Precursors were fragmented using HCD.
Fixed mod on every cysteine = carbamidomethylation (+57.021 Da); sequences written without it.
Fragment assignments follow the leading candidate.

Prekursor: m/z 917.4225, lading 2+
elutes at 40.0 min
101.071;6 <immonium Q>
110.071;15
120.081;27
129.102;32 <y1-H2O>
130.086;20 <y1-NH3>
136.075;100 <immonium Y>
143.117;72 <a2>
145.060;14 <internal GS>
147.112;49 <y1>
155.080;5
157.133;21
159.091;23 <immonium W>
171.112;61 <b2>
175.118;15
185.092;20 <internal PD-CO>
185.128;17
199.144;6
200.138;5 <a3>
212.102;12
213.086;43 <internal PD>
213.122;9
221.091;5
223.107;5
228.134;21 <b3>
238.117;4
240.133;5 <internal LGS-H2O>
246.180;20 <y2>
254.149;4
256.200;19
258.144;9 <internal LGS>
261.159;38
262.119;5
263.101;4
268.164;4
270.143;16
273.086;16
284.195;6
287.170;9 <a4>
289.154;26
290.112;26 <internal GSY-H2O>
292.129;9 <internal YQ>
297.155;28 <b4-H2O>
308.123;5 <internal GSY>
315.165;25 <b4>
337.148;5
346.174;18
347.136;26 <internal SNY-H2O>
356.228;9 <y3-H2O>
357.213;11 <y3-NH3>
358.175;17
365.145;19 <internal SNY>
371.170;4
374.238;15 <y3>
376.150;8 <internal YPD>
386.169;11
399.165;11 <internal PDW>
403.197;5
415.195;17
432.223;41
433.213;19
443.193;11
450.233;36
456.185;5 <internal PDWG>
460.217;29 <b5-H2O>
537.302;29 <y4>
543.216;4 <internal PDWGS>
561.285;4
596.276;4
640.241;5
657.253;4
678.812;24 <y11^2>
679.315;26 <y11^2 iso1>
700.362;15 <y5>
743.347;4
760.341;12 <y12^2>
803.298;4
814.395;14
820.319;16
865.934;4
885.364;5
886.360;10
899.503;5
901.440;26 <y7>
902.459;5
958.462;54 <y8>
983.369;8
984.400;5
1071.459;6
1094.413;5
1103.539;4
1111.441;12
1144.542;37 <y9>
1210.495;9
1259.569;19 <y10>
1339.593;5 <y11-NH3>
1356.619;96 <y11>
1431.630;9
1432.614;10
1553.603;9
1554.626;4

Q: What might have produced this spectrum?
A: GLGSYPDWGSNYYQVK
P(correct): 99%

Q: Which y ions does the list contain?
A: y1, y2, y3, y4, y5, y7, y8, y9, y10, y11 and y12.

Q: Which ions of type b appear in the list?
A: b2, b3 and b4.